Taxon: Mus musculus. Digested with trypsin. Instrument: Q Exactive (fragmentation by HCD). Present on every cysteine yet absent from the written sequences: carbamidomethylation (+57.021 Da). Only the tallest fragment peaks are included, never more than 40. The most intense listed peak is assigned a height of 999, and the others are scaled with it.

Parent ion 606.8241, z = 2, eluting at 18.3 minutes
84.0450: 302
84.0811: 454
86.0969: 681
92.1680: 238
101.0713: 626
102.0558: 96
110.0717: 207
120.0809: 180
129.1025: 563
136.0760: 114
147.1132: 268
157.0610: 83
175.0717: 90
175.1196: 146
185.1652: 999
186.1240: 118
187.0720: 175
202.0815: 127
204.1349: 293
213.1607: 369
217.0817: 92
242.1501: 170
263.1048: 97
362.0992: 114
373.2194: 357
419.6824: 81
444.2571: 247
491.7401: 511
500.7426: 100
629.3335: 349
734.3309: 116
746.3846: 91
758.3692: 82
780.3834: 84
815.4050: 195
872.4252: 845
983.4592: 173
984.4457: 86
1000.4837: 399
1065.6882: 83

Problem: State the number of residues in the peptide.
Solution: 12 amino acid residues.

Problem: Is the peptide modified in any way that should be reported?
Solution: No.

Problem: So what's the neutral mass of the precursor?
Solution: Applying (m/z − 1.00728) × 2 yields 1211.634 Da.

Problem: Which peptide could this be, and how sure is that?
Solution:
1. VIQGGEGQAPTR (99%)

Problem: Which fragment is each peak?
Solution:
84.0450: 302 imm. E-H2O
84.0811: 454 n/a
86.0969: 681 imm. L/I
92.1680: 238 n/a
101.0713: 626 imm. Q
102.0558: 96 imm. E
110.0717: 207 n/a
120.0809: 180 n/a
129.1025: 563 n/a
136.0760: 114 n/a
147.1132: 268 n/a
157.0610: 83 n/a
175.0717: 90 n/a
175.1196: 146 y1
185.1652: 999 a2
186.1240: 118 n/a
187.0720: 175 int GE
202.0815: 127 n/a
204.1349: 293 n/a
213.1607: 369 b2
217.0817: 92 n/a
242.1501: 170 int IQ
263.1048: 97 n/a
362.0992: 114 n/a
373.2194: 357 y3
419.6824: 81 n/a
444.2571: 247 y4
491.7401: 511 y10-H2O++
500.7426: 100 y10++
629.3335: 349 y6
734.3309: 116 n/a
746.3846: 91 n/a
758.3692: 82 y7
780.3834: 84 n/a
815.4050: 195 y8
872.4252: 845 y9
983.4592: 173 y10-NH3
984.4457: 86 n/a
1000.4837: 399 y10
1065.6882: 83 n/a

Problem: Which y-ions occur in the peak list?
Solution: y1, y3, y4, y6, y7, y8, y9 and y10.

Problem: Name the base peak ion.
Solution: That peak, m/z 185.1652, is a2: the first 2 residues (VI), charge 1+, minus CO.